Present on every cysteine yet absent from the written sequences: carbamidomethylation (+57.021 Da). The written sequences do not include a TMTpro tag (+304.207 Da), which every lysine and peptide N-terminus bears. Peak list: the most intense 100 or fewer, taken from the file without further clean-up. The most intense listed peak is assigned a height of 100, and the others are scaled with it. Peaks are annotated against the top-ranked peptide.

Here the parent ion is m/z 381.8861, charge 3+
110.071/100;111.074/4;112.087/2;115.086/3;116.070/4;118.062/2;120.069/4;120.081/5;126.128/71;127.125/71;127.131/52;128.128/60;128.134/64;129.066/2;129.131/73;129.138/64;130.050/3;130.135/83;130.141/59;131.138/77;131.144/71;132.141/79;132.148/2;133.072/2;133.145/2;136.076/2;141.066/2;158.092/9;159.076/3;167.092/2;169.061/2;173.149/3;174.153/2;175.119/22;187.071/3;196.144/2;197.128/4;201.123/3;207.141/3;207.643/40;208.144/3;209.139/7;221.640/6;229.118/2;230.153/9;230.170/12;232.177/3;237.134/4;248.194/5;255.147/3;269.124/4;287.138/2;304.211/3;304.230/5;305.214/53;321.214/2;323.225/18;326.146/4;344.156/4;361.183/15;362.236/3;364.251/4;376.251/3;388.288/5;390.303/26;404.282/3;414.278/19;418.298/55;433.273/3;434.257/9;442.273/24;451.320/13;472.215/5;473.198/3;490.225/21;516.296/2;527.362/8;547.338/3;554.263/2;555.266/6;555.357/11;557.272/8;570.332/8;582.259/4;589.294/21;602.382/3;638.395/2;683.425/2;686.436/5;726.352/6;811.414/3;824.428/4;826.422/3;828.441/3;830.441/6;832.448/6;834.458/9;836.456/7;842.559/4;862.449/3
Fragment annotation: [(110.071, "immonium H"), (111.074, "immonium H iso1"), (112.087, "immonium R-NH3"), (126.128, "reporter ion"), (127.125, "reporter ion"), (127.131, "reporter ion"), (128.128, "reporter ion"), (128.134, "reporter ion"), (129.131, "reporter ion"), (129.138, "reporter ion"), (130.135, "reporter ion"), (130.141, "reporter ion"), (131.138, "reporter ion"), (131.144, "reporter ion"), (132.141, "reporter ion"), (132.148, "reporter ion"), (133.145, "reporter ion"), (158.092, "y1-NH3"), (159.076, "int. EG-CO"), (169.061, "int. EG-H2O"), (175.119, "y1"), (187.071, "int. EG"), (201.123, "int. VE-CO"), (209.139, "int. HV-CO"), (229.118, "int. VE"), (237.134, "int. HV"), (287.138, "y2-NH3"), (305.214, "intact tag"), (344.156, "y3-NH3"), (361.183, "y3"), (390.303, "a1"), (418.298, "b1"), (472.215, "y4-H2O"), (473.198, "y4-NH3"), (490.225, "y4"), (527.362, "a2"), (555.357, "b2"), (589.294, "y5"), (726.352, "y6")]
Suggested sequence: LHVEGER
Assignment confidence: 95%
Could also be: none found
Formula: C43[13C]7H83N13[15N]2O15; Calculated mass: 1142.6369 Da; Mass error: -0.3 ppm; Bond coverage: 5 of 6; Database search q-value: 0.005; From protein: Laminin subunit beta-1 (Lamb1, P02469); Location: 430-436; Observed mass: 1142.636 Da

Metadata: The biological material was derived from Mus musculus. The sample: material: chondrocytes; extract: total protein (unenriched); fraction: 09. Digest: trypsin. The measurements were made on Orbitrap Fusion Lumos.